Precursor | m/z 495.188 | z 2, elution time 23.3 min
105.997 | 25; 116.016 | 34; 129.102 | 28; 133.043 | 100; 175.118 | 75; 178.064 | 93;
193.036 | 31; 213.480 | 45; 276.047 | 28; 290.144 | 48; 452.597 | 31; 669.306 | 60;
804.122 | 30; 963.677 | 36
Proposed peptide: C[Carbamidomethyl]C[Carbamidomethyl]NQHDR [strong, 95%]
Modified residues: carbamidomethylation on C1 and carbamidomethylation on C2 | Chemical formula: C35H56N16O14S2 | Calculated monoisotopic mass: 988.3603 Da | Bond coverage: 3 of 6 | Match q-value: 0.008 | From protein: Group XIIA secretory phospholipase A2 (PLA2G12A, Q9BZM1) | Residues: 106-112 | Taxon: Homo sapiens | Precursor neutral mass: 988.361 Da | Order taken from the database: N3-H5
Fragment assignments: 175.118 is y1 +R, 290.144 is y2 +D, 669.306 is y5 +NQH, 133.043 is a1

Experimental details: Sample organism: Homo sapiens. Sample details: material: cultured cells incubated with human plasma; treatment: human plasma and biotin (TurboID proximity labeling); extract: streptavidin pull-down of biotinylated proteins. The digest was prepared with trypsin. Instrument = Q Exactive; fragmentation = HCD.